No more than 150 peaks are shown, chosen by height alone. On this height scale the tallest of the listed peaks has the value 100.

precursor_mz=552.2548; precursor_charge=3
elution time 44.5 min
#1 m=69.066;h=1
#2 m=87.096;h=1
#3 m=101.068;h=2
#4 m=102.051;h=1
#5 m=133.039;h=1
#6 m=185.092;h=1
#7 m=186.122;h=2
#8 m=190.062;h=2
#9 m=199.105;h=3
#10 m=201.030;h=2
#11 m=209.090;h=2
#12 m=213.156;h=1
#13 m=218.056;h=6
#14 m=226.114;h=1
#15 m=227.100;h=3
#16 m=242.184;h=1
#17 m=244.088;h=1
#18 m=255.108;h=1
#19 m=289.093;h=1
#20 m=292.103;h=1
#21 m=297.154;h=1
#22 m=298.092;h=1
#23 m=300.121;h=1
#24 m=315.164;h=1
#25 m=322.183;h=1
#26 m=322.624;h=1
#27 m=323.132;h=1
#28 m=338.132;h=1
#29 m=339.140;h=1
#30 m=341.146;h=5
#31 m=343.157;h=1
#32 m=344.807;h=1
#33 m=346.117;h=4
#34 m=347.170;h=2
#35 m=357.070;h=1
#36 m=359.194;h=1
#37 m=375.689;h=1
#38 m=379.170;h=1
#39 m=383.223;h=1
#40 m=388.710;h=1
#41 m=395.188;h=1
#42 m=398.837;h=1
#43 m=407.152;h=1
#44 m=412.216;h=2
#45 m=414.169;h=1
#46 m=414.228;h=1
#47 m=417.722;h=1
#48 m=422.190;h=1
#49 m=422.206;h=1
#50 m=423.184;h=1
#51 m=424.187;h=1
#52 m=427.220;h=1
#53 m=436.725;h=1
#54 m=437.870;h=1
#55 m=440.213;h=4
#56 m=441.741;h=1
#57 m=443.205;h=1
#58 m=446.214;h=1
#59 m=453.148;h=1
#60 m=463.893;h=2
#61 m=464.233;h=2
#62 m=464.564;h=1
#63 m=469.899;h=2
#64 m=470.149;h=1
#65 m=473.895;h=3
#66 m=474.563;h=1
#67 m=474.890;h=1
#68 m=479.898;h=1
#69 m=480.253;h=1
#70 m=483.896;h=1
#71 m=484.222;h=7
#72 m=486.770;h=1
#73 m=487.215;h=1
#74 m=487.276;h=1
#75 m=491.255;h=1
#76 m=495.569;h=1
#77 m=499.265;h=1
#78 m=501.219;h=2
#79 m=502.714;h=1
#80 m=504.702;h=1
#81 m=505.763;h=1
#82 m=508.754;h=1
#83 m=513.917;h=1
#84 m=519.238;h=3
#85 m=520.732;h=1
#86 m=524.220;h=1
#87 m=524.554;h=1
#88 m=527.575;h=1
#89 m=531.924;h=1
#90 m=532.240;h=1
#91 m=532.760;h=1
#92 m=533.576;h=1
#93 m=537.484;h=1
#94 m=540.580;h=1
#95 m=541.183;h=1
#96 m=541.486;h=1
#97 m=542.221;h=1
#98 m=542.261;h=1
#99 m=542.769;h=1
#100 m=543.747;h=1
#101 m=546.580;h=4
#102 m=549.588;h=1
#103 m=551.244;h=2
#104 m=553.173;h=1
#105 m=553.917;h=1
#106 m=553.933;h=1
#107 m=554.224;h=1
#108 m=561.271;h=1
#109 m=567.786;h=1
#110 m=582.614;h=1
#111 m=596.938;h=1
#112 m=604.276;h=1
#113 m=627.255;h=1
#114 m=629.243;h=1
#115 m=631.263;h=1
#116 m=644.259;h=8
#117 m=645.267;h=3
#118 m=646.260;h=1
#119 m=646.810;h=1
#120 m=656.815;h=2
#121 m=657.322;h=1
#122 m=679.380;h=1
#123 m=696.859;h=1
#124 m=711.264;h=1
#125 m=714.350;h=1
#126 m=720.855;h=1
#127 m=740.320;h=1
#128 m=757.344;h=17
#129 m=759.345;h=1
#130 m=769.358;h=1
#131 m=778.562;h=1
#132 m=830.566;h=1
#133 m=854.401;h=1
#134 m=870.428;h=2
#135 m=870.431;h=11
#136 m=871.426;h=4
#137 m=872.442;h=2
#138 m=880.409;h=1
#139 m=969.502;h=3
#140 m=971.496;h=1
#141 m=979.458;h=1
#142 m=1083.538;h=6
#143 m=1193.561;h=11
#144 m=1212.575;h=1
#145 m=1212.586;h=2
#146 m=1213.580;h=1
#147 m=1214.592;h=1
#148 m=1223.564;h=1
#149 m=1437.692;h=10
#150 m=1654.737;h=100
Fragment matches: 1654.74 [p]; 757.34 [y6]; 1437.69 [y12]; 644.26 [y5]; 484.22 [y4]; 218.06 [b2]; 1083.54 [y9]; 341.15 [PEN internal]; 440.21 [PENV internal]; 346.12 [b3]; 546.58 [p-NH3(3+)]; 645.27 [y5 13C]; 969.50 [y8]; 347.17 [y3]; 870.43 [y7]; 190.06 [a2]; 1212.58 [y10]; 1213.58 [y10 13C]; 379.17 [y6(2+)]; 1214.59 [y10 13C2]; 542.26 [y9(2+)]; 880.41 [b8-H2O]; 470.15 [C[Carbamidomethyl]HGD internal]; 646.81 [y11-NH3(2+)]; 740.32 [y6-NH3]
Putative peptide: GC[Carbamidomethyl]QPENVILC[Carbamidomethyl]HGDR
Match confidence: very strong
Formula: C66H107N23O23S2; Calculated monoisotopic mass: 1653.7352 Da; Error: +4.5 ppm; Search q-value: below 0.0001; Species: Cuniculiplasma divulgatum; Observed mass: 1653.743 Da; Residues whose order the peaks leave open: G1-C2, G12-R14

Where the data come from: The biological material was derived from Cuniculiplasma divulgatum. Cells bead-beaten in ammonium bicarbonate with protease inhibitors; RapiGest denaturation, DTT/iodoacetamide, overnight trypsin digestion; glycophosphorylase B standard spiked; nanoACQUITY UPLC with SYNAPT G2-Si label-free quantification. Conditions of this sample: strain: S5 (JCM 30642T); material: cells; medium: modified DSMZ medium 88. The digest was prepared with trypsin.